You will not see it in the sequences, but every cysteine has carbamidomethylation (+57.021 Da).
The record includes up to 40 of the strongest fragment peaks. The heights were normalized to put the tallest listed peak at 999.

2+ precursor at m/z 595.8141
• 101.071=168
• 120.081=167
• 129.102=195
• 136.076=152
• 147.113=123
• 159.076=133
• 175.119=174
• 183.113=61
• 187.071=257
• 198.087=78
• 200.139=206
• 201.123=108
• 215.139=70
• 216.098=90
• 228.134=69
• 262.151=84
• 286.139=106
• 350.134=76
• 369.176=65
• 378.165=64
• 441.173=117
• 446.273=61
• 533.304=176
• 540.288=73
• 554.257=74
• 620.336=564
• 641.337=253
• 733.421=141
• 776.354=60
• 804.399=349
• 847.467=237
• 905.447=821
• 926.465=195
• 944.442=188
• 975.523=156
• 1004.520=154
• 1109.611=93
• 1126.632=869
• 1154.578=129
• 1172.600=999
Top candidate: QSQNLSSALSR
Estimated confidence: 90%
Error: +7.2 ppm
Source protein: Nuclear pore complex protein Aladin-b (NbAladin-b, W6JPR5)
Location: 48-58
Measured neutral mass: 1189.614 Da
Peptide ends: one end was not made by the enzyme
Peak annotations: 101.07 = a1 | 175.12 = y1 | 198.09 = b2-H2O | 216.10 = b2 | 262.15 = y2 | 441.17 = b4-NH3 | 446.27 = y4 | 533.30 = y5 | 554.26 = b5-NH3 | 620.34 = y6 | 733.42 = y7 | 847.47 = y8 | 975.52 = y9

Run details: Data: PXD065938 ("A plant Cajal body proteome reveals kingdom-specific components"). The material is from Nicotiana benthamiana. Conditions of this sample: material: leaf nuclear fractions and isolated Cajal bodies; extract: fluorescence-activated sorted nuclei and particles, crosslink reversed; method: label-free, Orbitrap Exploris 480, top20 HCD; pooled peak list. Cleavage enzyme: trypsin. Processing: isotope clusters collapsed and converted to charge 1; other peaks left as measured.